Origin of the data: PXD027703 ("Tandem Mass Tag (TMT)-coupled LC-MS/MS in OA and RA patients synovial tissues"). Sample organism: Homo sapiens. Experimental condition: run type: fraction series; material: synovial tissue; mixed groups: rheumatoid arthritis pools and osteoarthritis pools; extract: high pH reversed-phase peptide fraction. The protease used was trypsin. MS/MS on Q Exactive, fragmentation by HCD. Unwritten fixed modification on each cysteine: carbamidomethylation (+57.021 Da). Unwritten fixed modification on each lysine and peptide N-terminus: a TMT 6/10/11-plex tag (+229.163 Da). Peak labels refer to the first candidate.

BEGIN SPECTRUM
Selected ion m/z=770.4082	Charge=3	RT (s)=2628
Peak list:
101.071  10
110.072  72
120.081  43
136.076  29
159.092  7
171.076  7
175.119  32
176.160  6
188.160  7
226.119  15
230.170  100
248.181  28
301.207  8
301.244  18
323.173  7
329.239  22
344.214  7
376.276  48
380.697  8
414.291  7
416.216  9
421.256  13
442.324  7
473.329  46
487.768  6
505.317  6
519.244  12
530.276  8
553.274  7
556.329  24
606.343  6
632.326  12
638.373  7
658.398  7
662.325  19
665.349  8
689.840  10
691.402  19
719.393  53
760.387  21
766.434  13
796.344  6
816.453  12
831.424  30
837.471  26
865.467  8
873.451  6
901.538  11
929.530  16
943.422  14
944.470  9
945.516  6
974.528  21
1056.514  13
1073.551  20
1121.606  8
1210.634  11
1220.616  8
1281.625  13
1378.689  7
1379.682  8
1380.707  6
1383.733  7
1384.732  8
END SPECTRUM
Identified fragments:
175.119	y1
766.434	y6
519.244	b2
632.326	b3
760.387	b4
831.424	b5
101.071	Imm-Q
110.072	Imm-H
120.081	Imm-F
230.170	intact tag
Top candidate: ECLQALDFLHSNQVIHR
Match confidence: good, 90%
Next best: none
PTMs: only the fixed ones
Error: +3.4 ppm
Share of listed intensity explained: 32%
Protein match: Serine/threonine-protein kinase PAK 3 (PAK3, O75914)
Species: Homo sapiens
Observed mass: 2308.203 Da